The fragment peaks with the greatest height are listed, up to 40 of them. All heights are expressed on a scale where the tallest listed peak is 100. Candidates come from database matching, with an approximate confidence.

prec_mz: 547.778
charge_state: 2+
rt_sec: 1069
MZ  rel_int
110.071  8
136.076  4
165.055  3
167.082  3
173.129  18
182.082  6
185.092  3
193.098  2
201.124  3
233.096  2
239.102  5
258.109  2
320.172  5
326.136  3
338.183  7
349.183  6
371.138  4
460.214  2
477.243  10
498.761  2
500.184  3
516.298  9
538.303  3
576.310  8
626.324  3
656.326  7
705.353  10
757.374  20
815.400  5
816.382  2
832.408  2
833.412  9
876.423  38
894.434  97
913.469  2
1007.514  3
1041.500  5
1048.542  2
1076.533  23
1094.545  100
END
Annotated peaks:
- y1 +Y, 182.082
- y2 +G, 239.102
- y3 +S, 326.136
- y6 +KTT, 656.326
- y7 +T, 757.374
- y8 +H, 894.434
- y9 +I, 1007.514
- b2 +SI, 201.124
- b3 +H, 338.183
- b9, 913.469
- y8-H2O, 876.423
- b3-H2O, 320.172
- a2, 173.129
- precursor, 1094.545
- Imm-H, 110.071
- Imm-Y, 136.076
Shortlist:
1. SIHTKTTSGY [confident]
Mods: none | Theoretical neutral mass: 1093.5404 Da | Cleavages seen: 7 of 9 | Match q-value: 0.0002 | Protein match: Keratin, type II cytoskeletal 8 (KRT8, P05787) | Residues: 410-419 | Species: Homo sapiens | Neutral mass: 1093.541 Da
Likely also present: EMQEVQSSR (2+), giving y3 349.183, y4 477.243, y5 576.310, y6 705.353, y7 833.412

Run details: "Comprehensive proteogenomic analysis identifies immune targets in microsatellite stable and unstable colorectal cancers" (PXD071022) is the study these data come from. Species of origin: Homo sapiens. Recorded for this sample: material: primary tumor tissue (colon); clinical group: colorectal adenocarcinoma; extract: HLA class I peptides (W6/32 immunoprecipitation). Prep note: protease digestion skipped. Acquisition was done on Orbitrap Ascend.